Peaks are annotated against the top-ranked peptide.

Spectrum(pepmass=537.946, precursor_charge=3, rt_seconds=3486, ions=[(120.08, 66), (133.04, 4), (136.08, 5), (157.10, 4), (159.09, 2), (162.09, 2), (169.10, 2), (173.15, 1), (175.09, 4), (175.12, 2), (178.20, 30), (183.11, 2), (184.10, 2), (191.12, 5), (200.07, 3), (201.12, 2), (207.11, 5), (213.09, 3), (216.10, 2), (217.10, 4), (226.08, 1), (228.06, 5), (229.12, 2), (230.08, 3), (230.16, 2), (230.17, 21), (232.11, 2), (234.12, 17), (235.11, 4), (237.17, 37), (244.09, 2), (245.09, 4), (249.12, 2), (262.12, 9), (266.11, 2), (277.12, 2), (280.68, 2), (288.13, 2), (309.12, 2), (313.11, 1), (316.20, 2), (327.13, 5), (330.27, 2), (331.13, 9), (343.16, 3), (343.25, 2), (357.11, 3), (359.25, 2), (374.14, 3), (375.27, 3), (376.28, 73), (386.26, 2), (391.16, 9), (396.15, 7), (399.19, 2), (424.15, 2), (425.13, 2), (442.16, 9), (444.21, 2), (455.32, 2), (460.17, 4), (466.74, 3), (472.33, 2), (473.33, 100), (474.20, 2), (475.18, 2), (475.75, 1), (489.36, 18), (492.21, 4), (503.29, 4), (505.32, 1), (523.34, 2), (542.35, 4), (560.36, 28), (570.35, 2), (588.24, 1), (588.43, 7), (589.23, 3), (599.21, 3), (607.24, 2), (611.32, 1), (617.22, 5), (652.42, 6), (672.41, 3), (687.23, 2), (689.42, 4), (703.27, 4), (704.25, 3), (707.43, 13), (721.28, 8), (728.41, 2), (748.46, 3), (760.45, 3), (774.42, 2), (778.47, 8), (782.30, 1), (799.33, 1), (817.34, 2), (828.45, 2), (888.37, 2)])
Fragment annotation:
ion	m/z
y1 +K(+229.16)	376.28
y2 +P	473.33
y2++	237.17
y3 +S	560.36
y3++	280.68
y4 +F	707.43
y5 +A	778.47
b2 +NF	262.12
b3 +E	391.16
b4 +T	492.21
b6 +ND	721.28
y1-NH3	359.25
y2-H2O	455.32
y3-H2O	542.35
y4-H2O	689.42
y5-H2O	760.45
b2-NH3	245.09
b3-NH3	374.14
b4-H2O	474.20
b4-NH3	475.18
b5-H2O	588.24
b5-NH3	589.23
b6-H2O	703.27
b6-NH3	704.25
b7-NH3	817.34
b8-NH3	888.37
a2	234.12
DL-CO internal	201.12
FS-CO internal	207.11
TN internal	216.10
FS-H2O internal	217.10
DL internal	229.12
ND internal	230.08
FS internal	235.11
FE-CO internal	249.12
FE internal	277.12
TND-H2O internal	313.11
TND internal	331.13
NDL internal	343.16
TNDL internal	444.21
ETND internal	460.17
imm. F	120.08
intact tag	230.17
Candidate peptides:
1. NFETNDLAFSPK(+229.16): 99%
Mods: a TMT 6/10/11-plex tag on K12
Formula: C70[13C]4H111N16[15N]O23
Calculated monoisotopic mass: 1610.8143 Da
Explained intensity: 70%
Source protein: 2-Hydroxyacid oxidase 1 (Hao1, Q9WU19)
Taxon: Mus musculus
Precursor neutral mass: 1610.816 Da

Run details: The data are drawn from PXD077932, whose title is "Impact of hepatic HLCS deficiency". The sample is from Mus musculus. The peptides result from digestion with trypsin. For these measurements the instrument was Orbitrap Fusion Lumos and fragmentation was done by HCD.